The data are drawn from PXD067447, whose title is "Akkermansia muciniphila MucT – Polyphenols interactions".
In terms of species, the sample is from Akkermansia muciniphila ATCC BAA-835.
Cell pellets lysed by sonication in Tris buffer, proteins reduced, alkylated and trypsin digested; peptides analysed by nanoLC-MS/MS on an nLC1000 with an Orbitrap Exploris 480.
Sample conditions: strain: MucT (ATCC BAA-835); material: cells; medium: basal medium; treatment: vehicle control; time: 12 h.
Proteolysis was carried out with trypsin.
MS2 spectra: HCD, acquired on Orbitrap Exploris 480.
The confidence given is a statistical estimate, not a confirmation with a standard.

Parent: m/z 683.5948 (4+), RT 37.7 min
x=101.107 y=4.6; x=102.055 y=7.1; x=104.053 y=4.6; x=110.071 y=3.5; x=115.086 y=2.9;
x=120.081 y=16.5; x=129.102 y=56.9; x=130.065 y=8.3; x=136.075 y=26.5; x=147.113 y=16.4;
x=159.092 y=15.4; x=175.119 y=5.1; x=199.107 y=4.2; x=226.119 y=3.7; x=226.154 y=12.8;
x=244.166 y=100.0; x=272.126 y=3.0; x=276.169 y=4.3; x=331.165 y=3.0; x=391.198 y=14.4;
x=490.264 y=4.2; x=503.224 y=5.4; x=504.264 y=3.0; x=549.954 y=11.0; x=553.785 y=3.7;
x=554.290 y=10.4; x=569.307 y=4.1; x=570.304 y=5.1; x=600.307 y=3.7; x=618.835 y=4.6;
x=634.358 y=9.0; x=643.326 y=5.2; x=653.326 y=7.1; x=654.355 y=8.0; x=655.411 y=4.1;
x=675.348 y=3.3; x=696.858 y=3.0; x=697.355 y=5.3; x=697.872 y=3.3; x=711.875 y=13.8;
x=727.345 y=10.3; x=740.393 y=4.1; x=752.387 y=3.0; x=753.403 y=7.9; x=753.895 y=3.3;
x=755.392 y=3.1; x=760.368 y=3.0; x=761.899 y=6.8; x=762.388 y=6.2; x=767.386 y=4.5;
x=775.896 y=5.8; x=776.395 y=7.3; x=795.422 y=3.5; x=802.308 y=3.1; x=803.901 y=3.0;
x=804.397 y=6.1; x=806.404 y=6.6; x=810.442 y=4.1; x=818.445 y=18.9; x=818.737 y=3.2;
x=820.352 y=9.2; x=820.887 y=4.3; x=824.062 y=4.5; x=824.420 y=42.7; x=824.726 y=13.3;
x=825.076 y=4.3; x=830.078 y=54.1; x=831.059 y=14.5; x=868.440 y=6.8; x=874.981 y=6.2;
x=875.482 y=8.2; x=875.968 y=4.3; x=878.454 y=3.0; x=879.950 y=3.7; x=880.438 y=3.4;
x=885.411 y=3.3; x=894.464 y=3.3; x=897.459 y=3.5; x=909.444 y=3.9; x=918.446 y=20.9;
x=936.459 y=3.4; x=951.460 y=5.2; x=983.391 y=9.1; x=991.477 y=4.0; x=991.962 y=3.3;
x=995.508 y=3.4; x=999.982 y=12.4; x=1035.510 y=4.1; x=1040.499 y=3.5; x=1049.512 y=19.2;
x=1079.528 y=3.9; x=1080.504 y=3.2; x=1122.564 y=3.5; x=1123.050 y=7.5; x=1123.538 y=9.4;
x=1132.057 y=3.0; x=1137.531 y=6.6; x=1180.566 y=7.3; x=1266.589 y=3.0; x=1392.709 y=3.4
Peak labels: 147.113 y1 +K, 244.166 y2 +P, 634.358 y5 +FKD, 697.872 y11²⁺, 761.899 y12²⁺ +Q, 818.445 y13²⁺ +L, 874.981 y14²⁺ +I, 868.440 y22³⁺, 331.165 b3 +KSD, 983.391 b9, 803.901 b14²⁺, 918.446 b16²⁺ +ND, 999.982 b17²⁺ +Y, 1049.512 b18²⁺ +V, 1123.050 b19²⁺ +F, 830.078 b21³⁺ +KD, 129.102 y1-H2O, 226.154 y2-H2O, 753.403 y12-NH3²⁺, 199.107 b2-NH3, 802.308 b8-H2O, 909.444 b16-H2O²⁺, 991.477 b17-NH3²⁺, 1040.499 b18-H2O²⁺, 101.107 a1, 276.169 FK internal, 391.198 FKD internal, 490.264 VFKD internal, 102.055 imm. E, 120.081 imm. F, 136.075 imm. Y, 875.482 y14²⁺ iso1
Shortlist:
1. KSDGTEDSYILQRINDYVFKDPK (high, 99%)
Theoretical neutral mass: 2730.3501 Da | Precursor error: +0.0 ppm | Source protein: Aminoglycoside phosphotransferase (Amuc_0729, B2UQ31) | Protein's organism: Akkermansia muciniphila | Observed mass: 2730.350 Da